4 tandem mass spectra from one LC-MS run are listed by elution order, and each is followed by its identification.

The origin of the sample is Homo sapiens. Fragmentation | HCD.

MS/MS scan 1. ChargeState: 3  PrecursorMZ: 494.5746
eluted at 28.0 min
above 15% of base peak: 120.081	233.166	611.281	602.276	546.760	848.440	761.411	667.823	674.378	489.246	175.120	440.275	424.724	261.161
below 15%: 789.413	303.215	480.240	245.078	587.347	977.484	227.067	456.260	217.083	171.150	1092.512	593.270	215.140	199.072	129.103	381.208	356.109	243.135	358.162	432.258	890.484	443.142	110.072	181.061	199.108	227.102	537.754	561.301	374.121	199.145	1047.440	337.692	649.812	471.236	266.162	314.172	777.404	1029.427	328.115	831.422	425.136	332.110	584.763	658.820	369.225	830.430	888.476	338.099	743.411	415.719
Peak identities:
mz,ion
110.072,H immonium
120.081,F immonium
175.120,y(1)
199.072,internal-ES-H2O
215.140,internal-LE-CO
217.083,internal-ES
227.067,internal-ED-H2O
233.166,a(2)
243.135,internal-LE
245.078,internal-ED
261.161,b(2)
266.162,internal-HK
303.215,y(2)
332.110,internal-DES
337.692,y(5)++
356.109,internal-EDE-H2O
358.162,internal-LED
374.121,internal-EDE
381.208,y(6)++
415.719,y(7)-H2O++
424.724,y(7)++
440.275,y(3)
480.240,y(8)-H2O++
489.246,y(8)++
537.754,y(9)-H2O++
546.760,y(9)++
587.347,y(4)
602.276,y(10)-H2O++
611.281,y(10)++
658.820,y(11)-H2O++
667.823,y(11)++
674.378,y(5)
761.411,y(6)
830.430,y(7)-H2O
831.422,y(7)-NH3
848.440,y(7)
977.484,y(8)
1092.512,y(9)
Sequence: FLEDESSSFHKR (confidence 0.99)
Elemental formula: C65H96N18O22
Precursor mass error: +4.9 ppm
Bonds covered: 11 of 11

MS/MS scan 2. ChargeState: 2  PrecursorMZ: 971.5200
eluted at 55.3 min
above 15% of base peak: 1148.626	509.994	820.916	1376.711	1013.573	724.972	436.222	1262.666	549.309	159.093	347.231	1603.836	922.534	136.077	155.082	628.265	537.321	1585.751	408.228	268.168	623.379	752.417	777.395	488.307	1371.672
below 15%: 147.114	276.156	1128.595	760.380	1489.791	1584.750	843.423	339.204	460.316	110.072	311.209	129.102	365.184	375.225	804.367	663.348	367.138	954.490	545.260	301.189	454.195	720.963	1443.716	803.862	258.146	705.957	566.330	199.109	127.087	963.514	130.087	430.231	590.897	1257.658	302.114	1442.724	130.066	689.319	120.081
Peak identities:
mz,ion
127.087,a(2)
129.102,y(1)-H2O
130.087,y(1)-NH3
136.077,Y immonium
147.114,y(1)
155.082,b(2)
268.168,b(3)
311.209,a(4)
339.204,b(4)
347.231,y(3)
436.222,b(5)-NH3
460.316,y(4)
549.309,b(6)-NH3
566.330,b(6)
623.379,y(5)
663.348,b(7)-NH3
689.319,internal-PEGLEY
752.417,y(6)
777.395,b(8)-NH3
922.534,y(8)
1148.626,y(10)
1262.666,y(11)
1376.711,y(12)
1489.791,y(13)
1603.836,y(14)
Sequence: GPLANLNNPEGLEYLSIK (confidence 0.99)
Elemental formula: C87H140N22O28
Precursor mass error: +2.4 ppm
Bonds covered: 13 of 17

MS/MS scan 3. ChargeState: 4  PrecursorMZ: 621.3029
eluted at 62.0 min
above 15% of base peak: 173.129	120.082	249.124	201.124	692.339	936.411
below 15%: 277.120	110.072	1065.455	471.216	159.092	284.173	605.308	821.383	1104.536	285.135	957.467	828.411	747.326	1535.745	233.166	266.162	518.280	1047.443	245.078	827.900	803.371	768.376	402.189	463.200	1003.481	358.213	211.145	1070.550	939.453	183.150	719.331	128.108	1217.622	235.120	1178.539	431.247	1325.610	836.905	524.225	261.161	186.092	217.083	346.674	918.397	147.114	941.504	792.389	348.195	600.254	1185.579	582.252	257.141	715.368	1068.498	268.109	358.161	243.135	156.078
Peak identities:
mz,ion
110.072,H immonium
120.082,F immonium
147.114,y(1)
159.092,W immonium
173.129,a(2)
183.150,internal-PL-CO
201.124,b(2)
211.145,internal-PL
217.083,internal-ES
233.166,internal-LF-CO
235.120,internal-HP
243.135,internal-LE
245.078,internal-ED
249.124,internal-FE-CO
257.141,internal-FH-CO
261.161,internal-LF
266.162,y(2)-H2O
277.120,internal-FE
284.173,y(2)
285.135,internal-FH
346.674,y(6)++
348.195,b(3)
358.161,internal-LED
358.213,internal-PLF
402.189,y(7)-H2O++
431.247,y(3)
463.200,internal-FEW
471.216,internal-WFH
518.280,y(4)
524.225,y(9)-H2O++
605.308,y(5)
692.339,y(6)
715.368,internal-PLFLED
768.376,y(13)++
803.371,y(7)-H2O
821.383,y(7)
827.900,y(14)-H2O++
836.905,y(14)++
918.397,y(8)-H2O
936.411,y(8)
939.453,b(15)++
1003.481,y(16)++
1047.443,y(9)-H2O
1065.455,y(9)
1178.539,y(10)
1325.610,y(11)
1535.745,y(13)
Sequence: SLFEWFHPLFLEDESSSFHK (confidence 0.99)
Elemental formula: C119H160N26O33
Precursor mass error: +7.4 ppm
Bonds covered: 16 of 19

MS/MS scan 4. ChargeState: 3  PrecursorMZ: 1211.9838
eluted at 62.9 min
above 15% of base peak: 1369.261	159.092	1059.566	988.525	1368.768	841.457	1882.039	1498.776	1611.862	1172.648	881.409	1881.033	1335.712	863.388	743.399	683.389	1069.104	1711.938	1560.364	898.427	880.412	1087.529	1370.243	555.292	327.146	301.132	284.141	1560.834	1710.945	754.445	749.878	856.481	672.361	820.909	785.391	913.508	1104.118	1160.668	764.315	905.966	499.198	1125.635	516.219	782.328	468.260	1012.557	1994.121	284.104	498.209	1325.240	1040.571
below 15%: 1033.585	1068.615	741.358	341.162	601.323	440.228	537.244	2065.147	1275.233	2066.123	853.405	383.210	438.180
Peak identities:
mz,ion
159.092,W immonium
284.141,internal-PW
301.132,internal-WN
327.146,b(3)-H2O
341.162,internal-GPW
383.210,internal-PWV
440.228,internal-GPWV
468.260,y(4)
498.209,b(5)-H2O
499.198,b(5)-NH3
516.219,b(5)
555.292,y(5)
683.389,y(6)
782.328,b(7)-NH3
841.457,y(8)
880.412,b(8)-H2O
881.409,b(8)-NH3
898.427,b(8)
988.525,y(9)
1059.566,y(10)
1068.615,y(20)++
1104.118,y(21)++
1160.668,y(22)++
1172.648,y(11)
1325.240,y(25)++
1335.712,y(12)
1368.768,y(26)++
1369.261,y(26)++ isotope
1498.776,y(13)
1611.862,y(14)
1710.945,y(15)
1711.938,y(15) isotope
1881.033,y(17)
1882.039,y(17) isotope
1994.121,y(18)
2065.147,y(19)
Sequence: GTWNGPWVSTEVLAAAIGLVIYYLAFSAKSHIQA (confidence 0.99)
Elemental formula: C172H257N41O46
Precursor mass error: +7.3 ppm
Bonds covered: 20 of 33